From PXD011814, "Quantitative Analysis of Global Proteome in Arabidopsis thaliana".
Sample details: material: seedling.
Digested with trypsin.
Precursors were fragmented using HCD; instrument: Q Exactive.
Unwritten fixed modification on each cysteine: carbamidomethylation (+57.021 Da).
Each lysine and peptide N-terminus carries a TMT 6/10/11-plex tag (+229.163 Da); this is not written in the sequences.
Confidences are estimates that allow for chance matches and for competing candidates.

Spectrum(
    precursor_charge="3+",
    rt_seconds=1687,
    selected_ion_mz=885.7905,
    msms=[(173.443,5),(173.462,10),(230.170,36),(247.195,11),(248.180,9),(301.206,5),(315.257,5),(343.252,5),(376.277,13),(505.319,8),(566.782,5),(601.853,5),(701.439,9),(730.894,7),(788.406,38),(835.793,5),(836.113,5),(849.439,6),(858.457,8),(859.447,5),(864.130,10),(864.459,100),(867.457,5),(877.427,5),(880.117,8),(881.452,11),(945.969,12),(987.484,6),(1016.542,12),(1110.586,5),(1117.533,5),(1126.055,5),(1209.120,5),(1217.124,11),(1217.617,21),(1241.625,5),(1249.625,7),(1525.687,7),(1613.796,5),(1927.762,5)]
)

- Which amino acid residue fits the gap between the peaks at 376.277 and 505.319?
  Difference 129.042, in line with glutamate (E) (residue mass 129.043).

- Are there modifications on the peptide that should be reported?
  Yes (oxidation on M12).

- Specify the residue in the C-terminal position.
  K, lysine.

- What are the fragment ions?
  376.277,y1+
505.319,y2+
343.252,b1+
601.853,b6++
730.894,b8++
788.406,b9++
881.452,b10++
945.969,b11++
701.439,y4-CH4SO+
315.257,a1+
864.459,precursor-CH4SO+++
880.117,precursor-NH3+++
230.170,tag ion

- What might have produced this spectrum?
  1. LNVCKEEEDWEM[+15.9949]IEK [0.99]